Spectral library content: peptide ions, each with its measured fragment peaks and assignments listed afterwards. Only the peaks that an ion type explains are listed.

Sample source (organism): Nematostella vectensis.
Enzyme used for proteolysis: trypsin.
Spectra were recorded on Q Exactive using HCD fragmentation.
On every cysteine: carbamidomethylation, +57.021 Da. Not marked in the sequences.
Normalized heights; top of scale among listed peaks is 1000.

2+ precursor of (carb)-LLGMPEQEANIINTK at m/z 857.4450
> m/z 129.102 intensiteit 221 [a1]
> m/z 147.113 intensiteit 62 [y1]
> m/z 157.097 intensiteit 221 [b1]
> m/z 173.092 intensiteit 30 [int EA-CO]
> m/z 199.107 intensiteit 66 [int PE-CO]
> m/z 201.087 intensiteit 67 [int EA]
> m/z 227.103 intensiteit 94 [int PE]
> m/z 248.161 intensiteit 61 [y2]
> m/z 270.181 intensiteit 394 [b2]
> m/z 327.202 intensiteit 1000 [b3]
> m/z 355.160 intensiteit 102 [int PEQ]
> m/z 362.204 intensiteit 169 [y3]
> m/z 475.288 intensiteit 118 [y4]
> m/z 588.372 intensiteit 28 [y5]
> m/z 628.828 intensiteit 355 [y11 2+]
> m/z 669.284 intensiteit 80 [int PEQEAN]
> m/z 702.414 intensiteit 31 [y6]
> m/z 773.453 intensiteit 69 [y7]
> m/z 902.491 intensiteit 67 [y8]
> m/z 1030.555 intensiteit 75 [y9]
> m/z 1256.647 intensiteit 503 [y11]
Confidence: 0.90